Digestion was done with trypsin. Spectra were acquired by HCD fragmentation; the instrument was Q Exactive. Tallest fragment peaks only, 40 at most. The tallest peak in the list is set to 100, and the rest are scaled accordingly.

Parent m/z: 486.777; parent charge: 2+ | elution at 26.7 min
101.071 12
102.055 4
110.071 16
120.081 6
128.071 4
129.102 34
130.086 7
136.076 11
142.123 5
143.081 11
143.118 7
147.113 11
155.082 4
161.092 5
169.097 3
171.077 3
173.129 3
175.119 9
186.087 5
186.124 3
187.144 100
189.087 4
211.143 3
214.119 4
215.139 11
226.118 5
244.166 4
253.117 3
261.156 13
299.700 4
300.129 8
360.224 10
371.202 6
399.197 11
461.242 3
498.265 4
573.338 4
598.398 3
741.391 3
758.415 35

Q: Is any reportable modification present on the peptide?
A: None.

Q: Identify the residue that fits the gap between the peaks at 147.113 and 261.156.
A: The residue mass of asparagine (N) is 114.043, which matches the gap of 114.043.

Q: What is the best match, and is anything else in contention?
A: TIGQNVVNK [confident, 99%]

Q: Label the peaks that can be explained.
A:
187.144	a2
758.415	y7
129.102	y1-H2O
261.156	y2
101.071	imm. Q
215.139	b2
147.113	y1
399.197	int GQNV
360.224	y3
300.129	int GQN
130.086	y1-NH3
371.202	y7-NH3++
186.087	int GQ
573.338	y5
244.166	a3
214.119	int NV
741.391	y7-NH3
186.124	int NV-CO

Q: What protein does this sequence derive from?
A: Klaroid, isoform D (koi, A1Z6Q0), residues 425 to 433.

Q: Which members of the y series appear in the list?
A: y1, y2, y3, y5 and y7.